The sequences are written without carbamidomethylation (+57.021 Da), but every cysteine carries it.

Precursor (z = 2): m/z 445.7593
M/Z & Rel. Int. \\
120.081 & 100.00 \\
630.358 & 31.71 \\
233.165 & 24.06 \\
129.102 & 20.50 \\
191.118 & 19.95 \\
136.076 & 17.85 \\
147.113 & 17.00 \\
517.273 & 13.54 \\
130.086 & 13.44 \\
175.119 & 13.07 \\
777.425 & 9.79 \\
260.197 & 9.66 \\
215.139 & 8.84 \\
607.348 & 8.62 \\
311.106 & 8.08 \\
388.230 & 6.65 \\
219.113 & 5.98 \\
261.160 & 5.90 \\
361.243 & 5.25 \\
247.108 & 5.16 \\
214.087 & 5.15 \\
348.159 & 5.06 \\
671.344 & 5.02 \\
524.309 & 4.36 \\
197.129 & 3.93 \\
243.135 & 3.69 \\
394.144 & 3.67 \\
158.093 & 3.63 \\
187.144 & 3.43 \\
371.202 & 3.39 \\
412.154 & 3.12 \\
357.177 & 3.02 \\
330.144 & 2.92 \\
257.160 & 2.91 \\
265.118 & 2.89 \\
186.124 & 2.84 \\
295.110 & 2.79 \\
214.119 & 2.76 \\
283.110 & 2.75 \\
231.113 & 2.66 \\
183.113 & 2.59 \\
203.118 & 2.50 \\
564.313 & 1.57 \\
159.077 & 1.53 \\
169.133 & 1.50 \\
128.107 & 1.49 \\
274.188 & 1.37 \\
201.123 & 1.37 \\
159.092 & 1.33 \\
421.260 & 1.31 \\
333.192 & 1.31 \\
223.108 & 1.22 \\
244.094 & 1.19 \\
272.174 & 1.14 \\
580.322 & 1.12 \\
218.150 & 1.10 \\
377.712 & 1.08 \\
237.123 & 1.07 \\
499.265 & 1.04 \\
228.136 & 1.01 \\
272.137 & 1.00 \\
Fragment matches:
120.081  imm. F
630.358  y(5)
233.165  a(2)
517.273  y(4)
175.119  y(1)
777.425  y(6)
215.139  int. IE-CO
388.230  y(3)
261.160  b(2)
243.135  int. IE
158.093  y(1)-NH3
371.202  y(3)-NH3
357.177  int. IEN
257.160  y(2)-NH3
186.124  int. NV-CO
214.119  int. NV
274.188  y(2)
244.094  int. EN
499.265  y(4)-H2O
Possible sequences:
#1 LFIENVR [99%]
Mods: none; Mass error: +2.1 ppm; Intensity explained: 54%; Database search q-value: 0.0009; Protein match: Abortive phage infection protein C-terminal domain-containing protein (TDE_0910, Q73P89); Stretches of unproven order: none

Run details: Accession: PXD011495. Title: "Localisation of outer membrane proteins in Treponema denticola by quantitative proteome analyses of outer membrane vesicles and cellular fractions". The material is from Treponema denticola ATCC 35405. Conditions of this sample: strain: ATCC 35405. The sample was digested using trypsin. The instrument in this experiment was Q Exactive; ions were fragmented by HCD.